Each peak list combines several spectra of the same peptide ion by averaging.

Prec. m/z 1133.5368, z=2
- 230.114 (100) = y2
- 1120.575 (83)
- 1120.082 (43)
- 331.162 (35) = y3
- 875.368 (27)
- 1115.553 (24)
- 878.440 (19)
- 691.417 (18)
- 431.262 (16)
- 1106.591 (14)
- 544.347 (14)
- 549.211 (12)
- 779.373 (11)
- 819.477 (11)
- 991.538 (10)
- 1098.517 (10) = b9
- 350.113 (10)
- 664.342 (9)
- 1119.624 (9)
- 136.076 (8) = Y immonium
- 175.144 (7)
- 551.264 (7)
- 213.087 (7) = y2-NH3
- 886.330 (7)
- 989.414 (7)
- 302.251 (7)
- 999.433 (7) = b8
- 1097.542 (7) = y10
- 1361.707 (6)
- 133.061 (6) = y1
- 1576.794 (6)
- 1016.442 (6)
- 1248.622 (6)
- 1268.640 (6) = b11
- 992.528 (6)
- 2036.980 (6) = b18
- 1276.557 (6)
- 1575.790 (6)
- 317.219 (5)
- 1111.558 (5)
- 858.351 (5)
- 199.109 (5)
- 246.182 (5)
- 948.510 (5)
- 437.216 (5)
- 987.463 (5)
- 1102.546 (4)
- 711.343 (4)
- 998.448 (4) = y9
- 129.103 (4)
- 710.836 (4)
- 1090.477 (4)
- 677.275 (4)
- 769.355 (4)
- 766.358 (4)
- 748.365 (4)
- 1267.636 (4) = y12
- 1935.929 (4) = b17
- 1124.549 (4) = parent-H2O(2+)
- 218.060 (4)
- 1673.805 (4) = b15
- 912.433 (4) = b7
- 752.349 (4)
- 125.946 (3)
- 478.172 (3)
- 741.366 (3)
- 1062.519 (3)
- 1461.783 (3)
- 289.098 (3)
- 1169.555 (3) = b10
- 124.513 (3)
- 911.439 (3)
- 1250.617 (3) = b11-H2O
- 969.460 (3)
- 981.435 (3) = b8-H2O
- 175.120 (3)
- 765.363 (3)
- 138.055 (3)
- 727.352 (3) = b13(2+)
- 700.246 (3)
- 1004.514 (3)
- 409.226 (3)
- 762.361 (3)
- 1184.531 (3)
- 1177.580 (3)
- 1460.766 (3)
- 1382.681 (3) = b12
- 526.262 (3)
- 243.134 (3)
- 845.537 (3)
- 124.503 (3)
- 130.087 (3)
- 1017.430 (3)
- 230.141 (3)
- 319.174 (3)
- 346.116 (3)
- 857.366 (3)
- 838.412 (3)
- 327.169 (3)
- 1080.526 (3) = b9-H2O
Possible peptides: {"VKDQN(deam)YYSVAVNAGYYVTPN": "65%", "VKDQNYYSVAVN(deam)AGYYVTPN": "30%"}
The fragments leave the site open.
Protein's organism: Escherichia coli

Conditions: Taxonomy: Escherichia coli. MS2 fragmentation method: HCD.